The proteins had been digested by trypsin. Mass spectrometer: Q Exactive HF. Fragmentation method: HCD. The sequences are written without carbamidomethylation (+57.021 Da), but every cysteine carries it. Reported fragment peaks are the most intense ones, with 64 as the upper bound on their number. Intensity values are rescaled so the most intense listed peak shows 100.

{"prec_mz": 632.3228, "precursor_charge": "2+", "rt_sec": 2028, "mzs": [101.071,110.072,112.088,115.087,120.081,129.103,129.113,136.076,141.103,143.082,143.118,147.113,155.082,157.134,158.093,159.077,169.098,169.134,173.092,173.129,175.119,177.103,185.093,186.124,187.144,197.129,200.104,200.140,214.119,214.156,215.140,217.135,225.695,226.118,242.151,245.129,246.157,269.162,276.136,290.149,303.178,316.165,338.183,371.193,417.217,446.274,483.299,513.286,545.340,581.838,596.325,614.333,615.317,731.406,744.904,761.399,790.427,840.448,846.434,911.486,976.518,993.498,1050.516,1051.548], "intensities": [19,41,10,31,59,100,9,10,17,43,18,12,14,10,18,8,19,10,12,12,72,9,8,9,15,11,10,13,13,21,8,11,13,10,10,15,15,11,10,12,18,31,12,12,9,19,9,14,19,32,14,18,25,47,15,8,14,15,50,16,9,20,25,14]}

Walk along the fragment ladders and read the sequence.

Precursor: m/z 632.3228; charge: 2+; neutral mass: 1262.631 Da.

With water plus a proton (19.018) as the starting point, the y ladder from the C-terminus reads:
y1 175.119: +156.101 = R
y2 246.157: +71.038 = A
y4 446.274: +200.117 = a gap that could be L/I + S, or T + V
y5 545.340: +99.066 = V
y? 731.406: +186.066 = a gap that could be W, or A + D, or E + G
y? 846.434: +115.028 = D
y? 993.498: +147.064 = F
y? 1050.516: +57.018 = G
From the last y ion up to MH+: 213.12 = a gap that could be G + R, or N + V

b series, N-terminal residue first, counted from a proton (1.007):
b2 143.082: +142.075 = perhaps A + A
b3 214.119: +71.037 = A

These singly charged ions give only part of the sequence: [gap 142.075]AGFD[gap 186.066]V[gap 200.117]AR.

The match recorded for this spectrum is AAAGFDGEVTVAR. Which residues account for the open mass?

142.075 = AA (calculated 142.074)
186.066 = GE (calculated 186.064)
200.117 = TV (calculated 200.116)
Calculated mass 1262.626 Da; observed 1262.631 Da.

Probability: 99%
Peaks accounted for: [(112.09, "imm R-17"), (115.09, "a2"), (120.08, "imm F"), (129.11, "imm R"), (143.08, "b2"), (158.09, "y1-17"), (175.12, "y1"), (186.12, "a3"), (200.10, "int(AAG)"), (214.12, "b3"), (246.16, "y2"), (276.14, "int(AGF)"), (446.27, "y4"), (545.34, "y5"), (731.41, "y7"), (846.43, "y8"), (993.50, "y9"), (1050.52, "y10")]